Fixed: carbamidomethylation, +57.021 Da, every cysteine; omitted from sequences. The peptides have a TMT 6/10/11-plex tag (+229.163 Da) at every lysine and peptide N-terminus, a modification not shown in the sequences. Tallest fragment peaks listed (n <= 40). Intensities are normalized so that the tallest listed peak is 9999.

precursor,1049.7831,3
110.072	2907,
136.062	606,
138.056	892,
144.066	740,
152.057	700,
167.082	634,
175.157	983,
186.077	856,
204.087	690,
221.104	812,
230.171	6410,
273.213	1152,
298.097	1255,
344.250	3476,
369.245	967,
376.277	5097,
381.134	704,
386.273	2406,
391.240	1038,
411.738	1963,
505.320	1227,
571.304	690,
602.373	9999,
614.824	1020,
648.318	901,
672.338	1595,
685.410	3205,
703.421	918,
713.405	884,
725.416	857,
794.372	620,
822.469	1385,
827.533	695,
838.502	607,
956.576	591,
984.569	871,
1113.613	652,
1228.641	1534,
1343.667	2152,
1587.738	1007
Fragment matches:
y3 602.37
cleaved tag 230.17
y1 376.28
y4-H3PO4 685.41
imm. H 110.07
b1 386.27
b10 1343.67
y5-H3PO4++ 411.74
b10++ 672.34
b9 1228.64
y5-H3PO4 822.47
CH internal 298.10
y2 505.32
b9++ 614.82
b12 1587.74
y9-H3PO4++ 648.32
b7 984.57
b5-NH3 725.42
b8 1113.61
b12++ 794.37
b6-NH3 838.50
a7 956.58
Peptide: RPSTAIEEDDEDS(+79.97)PSECHT(+79.97)PEK 0.85 or RPSTAIEEDDEDS(+79.97)PS(+79.97)ECHTPEK 0.05
These differ only in where the modification sits.
Chemical formula: C117[13C]8H199N31[15N]2O55P2S | Monoisotopic mass: 3146.3194 Da | Error: +2.6 ppm | Explained intensity: 73% | Protein match: Apoptosis-resistant E3 ubiquitin protein ligase 1 (Arel1, Q8CHG5) | Protein's organism: Mus musculus | Neutral mass: 3146.327 Da | Residues whose order the peaks leave open: P2-E7, E11-D12, S13-T19

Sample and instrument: Material from Mus musculus was analysed. Recorded for this sample: strain: C57BL/6J; material: pancreatic islets.